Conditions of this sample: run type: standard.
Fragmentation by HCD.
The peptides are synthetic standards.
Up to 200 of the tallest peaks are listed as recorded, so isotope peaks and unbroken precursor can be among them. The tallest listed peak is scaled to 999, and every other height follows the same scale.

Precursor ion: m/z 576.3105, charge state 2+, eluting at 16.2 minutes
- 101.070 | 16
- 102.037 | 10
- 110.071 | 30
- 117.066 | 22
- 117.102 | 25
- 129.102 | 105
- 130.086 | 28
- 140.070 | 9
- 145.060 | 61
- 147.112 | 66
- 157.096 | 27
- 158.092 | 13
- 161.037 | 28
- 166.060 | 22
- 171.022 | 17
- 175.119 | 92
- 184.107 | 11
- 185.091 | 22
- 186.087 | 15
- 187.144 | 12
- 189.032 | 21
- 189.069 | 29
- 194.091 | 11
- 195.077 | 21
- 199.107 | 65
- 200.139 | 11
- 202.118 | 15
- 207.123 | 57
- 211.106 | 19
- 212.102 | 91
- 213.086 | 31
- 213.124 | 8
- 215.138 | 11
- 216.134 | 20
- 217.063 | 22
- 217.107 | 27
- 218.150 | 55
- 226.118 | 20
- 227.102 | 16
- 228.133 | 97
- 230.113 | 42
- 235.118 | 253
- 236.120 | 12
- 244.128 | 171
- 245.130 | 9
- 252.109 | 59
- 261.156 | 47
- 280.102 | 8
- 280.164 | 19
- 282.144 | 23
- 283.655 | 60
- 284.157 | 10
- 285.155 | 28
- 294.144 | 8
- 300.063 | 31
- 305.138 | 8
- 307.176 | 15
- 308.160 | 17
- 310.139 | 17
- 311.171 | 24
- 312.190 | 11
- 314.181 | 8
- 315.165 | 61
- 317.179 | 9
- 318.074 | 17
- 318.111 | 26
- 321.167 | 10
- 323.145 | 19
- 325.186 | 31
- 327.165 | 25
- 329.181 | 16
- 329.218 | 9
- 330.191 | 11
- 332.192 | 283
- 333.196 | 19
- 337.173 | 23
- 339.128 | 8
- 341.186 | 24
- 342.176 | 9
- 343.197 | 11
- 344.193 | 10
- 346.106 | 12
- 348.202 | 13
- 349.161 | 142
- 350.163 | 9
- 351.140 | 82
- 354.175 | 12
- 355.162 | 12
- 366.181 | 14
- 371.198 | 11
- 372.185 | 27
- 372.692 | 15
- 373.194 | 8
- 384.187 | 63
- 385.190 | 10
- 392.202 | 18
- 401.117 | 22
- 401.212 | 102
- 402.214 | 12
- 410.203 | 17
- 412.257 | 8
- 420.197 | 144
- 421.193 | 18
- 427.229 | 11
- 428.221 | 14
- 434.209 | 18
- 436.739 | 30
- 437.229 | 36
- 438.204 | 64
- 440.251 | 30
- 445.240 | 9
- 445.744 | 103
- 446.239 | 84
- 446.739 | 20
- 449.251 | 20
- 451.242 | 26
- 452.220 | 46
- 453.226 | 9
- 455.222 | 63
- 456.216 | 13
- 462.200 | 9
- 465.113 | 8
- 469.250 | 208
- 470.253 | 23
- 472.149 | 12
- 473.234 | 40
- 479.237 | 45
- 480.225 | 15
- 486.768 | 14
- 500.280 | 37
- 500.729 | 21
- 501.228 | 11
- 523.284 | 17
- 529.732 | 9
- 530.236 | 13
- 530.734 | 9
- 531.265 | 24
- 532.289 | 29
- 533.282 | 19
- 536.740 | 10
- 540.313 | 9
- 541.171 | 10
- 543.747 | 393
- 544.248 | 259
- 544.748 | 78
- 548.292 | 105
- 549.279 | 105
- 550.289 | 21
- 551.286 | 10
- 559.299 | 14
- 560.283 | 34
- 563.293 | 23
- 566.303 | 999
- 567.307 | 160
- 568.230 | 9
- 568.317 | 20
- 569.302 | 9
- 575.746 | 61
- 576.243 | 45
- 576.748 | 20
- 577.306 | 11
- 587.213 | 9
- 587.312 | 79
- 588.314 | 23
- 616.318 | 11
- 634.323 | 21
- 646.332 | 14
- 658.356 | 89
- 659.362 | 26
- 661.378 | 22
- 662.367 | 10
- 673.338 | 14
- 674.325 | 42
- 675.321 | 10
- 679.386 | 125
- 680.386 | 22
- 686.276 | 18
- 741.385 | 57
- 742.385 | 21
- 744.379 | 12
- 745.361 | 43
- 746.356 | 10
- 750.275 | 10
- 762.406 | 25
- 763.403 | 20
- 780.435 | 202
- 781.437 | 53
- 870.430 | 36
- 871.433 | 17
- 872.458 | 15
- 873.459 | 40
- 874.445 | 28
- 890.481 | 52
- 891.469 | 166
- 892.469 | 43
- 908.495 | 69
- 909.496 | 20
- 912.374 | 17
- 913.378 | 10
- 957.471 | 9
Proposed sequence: SGVQTLPHNAK
Chance of being right: 99%
Also possible: none in contention
Chemical formula: C49H82N16O16
Calculated monoisotopic mass: 1150.6095 Da
Explained intensity: 58%
Backbone bonds with an ion: 9 of 10
Ions assigned: Imm-Q at 101.070, Imm-H at 110.071, a2+ at 117.066, y1-H2O+ at 129.102, y1-NH3+ at 130.086, b2+ at 145.060, y1+ at 147.112, GV internal at 157.096, NA-CO internal at 158.092, NA internal at 186.087, TL-CO internal at 187.144, y2-H2O+ at 200.139, QT-CO internal at 202.118, PH-CO internal at 207.123, QT-H2O internal at 212.102, TL internal at 215.138, a3+ at 216.134, y2+ at 218.150, b3-H2O+ at 226.118, VQ internal at 228.133, QT internal at 230.113, PH internal at 235.118, PH internal iso1 at 236.120, b3+ at 244.128, b3+ iso1 at 245.130, HN internal at 252.109, y5++ at 283.655, y5++ iso1 at 284.157, GVQ internal at 285.155, VQT-H2O internal at 311.171, TLP internal at 312.190, y3-H2O+ at 314.181, y3-NH3+ at 315.165, HNA internal at 323.145, QTL-H2O internal at 325.186, VQT internal at 329.181, y3+ at 332.192, y3+ iso1 at 333.196, QTL internal at 343.197, a4+ at 344.193, LPH internal at 348.202, PHN internal at 349.161, PHN internal iso1 at 350.163, b4-H2O+ at 354.175, b4-NH3+ at 355.162, b4+ at 372.185, PHNA internal at 420.197, QTLP internal at 440.251, a5+ at 445.240, y8-H2O++ at 445.744, y8-NH3++ at 446.239, y8-NH3++ iso1 at 446.739, TLPH internal at 449.251, y4-H2O+ at 451.242, y4-NH3+ at 452.220, y4-NH3+ iso1 at 453.226, b5-H2O+ at 455.222, y4+ at 469.250, y4+ iso1 at 470.253, b5+ at 473.234, y5-NH3+ at 549.279, y5+ at 566.303, y5+ iso1 at 567.307, y6-NH3+ at 662.367, y6+ at 679.386, y6+ iso1 at 680.386, y7+ at 780.435, y7+ iso1 at 781.437, y8-H2O+ at 890.481, y8-NH3+ at 891.469, y8-NH3+ iso1 at 892.469, y8+ at 908.495, y8+ iso1 at 909.496